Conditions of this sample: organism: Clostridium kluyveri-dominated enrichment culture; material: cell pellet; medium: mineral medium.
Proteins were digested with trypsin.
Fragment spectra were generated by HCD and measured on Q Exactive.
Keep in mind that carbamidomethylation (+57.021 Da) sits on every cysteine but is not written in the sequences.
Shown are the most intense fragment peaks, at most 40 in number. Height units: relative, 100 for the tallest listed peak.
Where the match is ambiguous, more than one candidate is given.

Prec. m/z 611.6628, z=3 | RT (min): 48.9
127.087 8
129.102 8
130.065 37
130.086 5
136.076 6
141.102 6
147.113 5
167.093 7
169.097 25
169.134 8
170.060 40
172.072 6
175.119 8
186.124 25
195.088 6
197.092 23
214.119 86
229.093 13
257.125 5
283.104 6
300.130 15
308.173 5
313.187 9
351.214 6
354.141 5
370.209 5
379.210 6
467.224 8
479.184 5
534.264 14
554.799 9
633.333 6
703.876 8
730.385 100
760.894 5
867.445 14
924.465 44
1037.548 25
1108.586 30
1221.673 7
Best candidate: no reliable match
Measured neutral mass: 1831.967 Da